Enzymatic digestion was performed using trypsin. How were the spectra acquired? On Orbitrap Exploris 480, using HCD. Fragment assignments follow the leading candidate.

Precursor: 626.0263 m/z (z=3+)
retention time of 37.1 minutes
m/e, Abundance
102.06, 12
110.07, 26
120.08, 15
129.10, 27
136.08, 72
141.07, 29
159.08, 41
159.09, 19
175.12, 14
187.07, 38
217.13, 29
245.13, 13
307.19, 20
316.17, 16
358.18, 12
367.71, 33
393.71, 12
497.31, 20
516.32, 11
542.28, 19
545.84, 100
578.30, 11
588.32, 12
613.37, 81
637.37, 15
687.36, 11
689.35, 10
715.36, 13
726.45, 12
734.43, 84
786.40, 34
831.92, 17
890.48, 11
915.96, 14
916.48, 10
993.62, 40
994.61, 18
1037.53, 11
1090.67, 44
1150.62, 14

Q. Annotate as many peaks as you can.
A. 175.12 is y1 +R; 516.32 is y4 +ELV; 613.37 is y5 +P; 307.19 is y5²⁺; 726.45 is y6 +L; 993.62 is y9 +PGL; 497.31 is y9²⁺; 1090.67 is y10 +P; 545.84 is y10²⁺; 245.13 is b2 +PF; 316.17 is b3 +A; 578.30 is b5 +VY; 715.36 is b6 +H; 358.18 is b6²⁺; 786.40 is b7 +A; 393.71 is b7²⁺; 1037.53 is b10 +PPG; 1150.62 is b11 +L; 217.13 is a2; 102.06 is immonium E; 110.07 is immonium H; 120.08 is immonium F; 136.08 is immonium Y

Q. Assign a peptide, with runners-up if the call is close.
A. PFAVYHAPPGLLPELVR [very high]

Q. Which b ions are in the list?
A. b2, b3, b5, b6, b7, b10 and b11.

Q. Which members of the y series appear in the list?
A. y1, y4, y5, y6, y9 and y10.